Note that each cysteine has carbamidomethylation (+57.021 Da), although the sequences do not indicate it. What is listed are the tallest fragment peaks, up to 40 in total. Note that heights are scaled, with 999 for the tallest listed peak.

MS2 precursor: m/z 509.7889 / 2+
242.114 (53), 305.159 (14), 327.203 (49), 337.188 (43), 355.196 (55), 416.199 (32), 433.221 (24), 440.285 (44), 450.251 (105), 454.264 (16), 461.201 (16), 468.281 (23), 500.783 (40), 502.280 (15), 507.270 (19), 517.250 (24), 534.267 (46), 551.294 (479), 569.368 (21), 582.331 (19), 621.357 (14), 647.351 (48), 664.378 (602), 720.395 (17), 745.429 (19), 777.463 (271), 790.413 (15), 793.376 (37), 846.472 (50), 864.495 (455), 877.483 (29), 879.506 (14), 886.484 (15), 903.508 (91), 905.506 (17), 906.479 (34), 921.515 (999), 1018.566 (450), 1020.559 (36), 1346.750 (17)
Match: PGSLLTQFR 99%
Modified residues: none; Formula: C46H75N13O13; Monoisotopic mass: 1017.5607 Da; Error: +2.5 ppm; Explained intensity: 89%; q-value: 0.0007; Protein match: Amino acid transporter heavy chain SLC3A2 (Slc3a2, P10852); Species: Mus musculus; Peptide ends: one end was not made by the enzyme; Order taken from the database: Q7-R9
Peak annotations:
242.11 b_3
305.16 y_2-NH3
327.20 a_4
337.19 b_4-H2O
355.20 b_4
433.22 y_3-NH3
440.29 a_5
450.25 y_3
468.28 b_5
500.78 p-H2O++
534.27 y_4-NH3
551.29 y_4
647.35 y_5-NH3
664.38 y_5
777.46 y_6
864.50 y_7
903.51 y_8-H2O
921.52 y_8
1018.57 p

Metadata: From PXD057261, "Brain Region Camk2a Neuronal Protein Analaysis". Sample: Mus musculus. Sample conditions: extract: BONCAT-labelled protein enrichment (DBCO beads). Digestion of the proteins employed trypsin. What were the spectra measured on? timsTOF Pro.